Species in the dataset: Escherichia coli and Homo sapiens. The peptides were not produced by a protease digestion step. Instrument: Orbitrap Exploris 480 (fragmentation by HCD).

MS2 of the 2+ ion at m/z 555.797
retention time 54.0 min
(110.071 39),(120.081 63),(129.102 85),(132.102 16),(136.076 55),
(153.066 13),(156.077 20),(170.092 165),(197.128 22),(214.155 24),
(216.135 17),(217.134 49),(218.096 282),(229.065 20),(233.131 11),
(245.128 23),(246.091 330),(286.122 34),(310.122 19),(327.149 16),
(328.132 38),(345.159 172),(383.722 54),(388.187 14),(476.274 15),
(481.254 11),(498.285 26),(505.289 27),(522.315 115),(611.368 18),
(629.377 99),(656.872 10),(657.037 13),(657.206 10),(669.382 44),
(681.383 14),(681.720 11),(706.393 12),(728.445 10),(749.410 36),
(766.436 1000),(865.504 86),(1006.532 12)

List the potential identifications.
NMVPFPRLH
Certainty: 0.99

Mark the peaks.
110.07 is immonium H, 120.08 is immonium F, 156.08 is y_1, 197.13 is int. VP, 217.13 is int. PF-CO, 218.10 is a_2, 229.07 is b_2-NH3, 245.13 is int. PF, 246.09 is b_2, 327.15 is b_3-H2O, 328.13 is b_3-NH3, 345.16 is b_3, 383.72 is y_6++, 498.29 is int. PFPR, 505.29 is y_4-NH3, 522.32 is y_4, 611.37 is int. PFPRL, 669.38 is y_5, 749.41 is y_6-NH3, 766.44 is y_6, 865.50 is y_7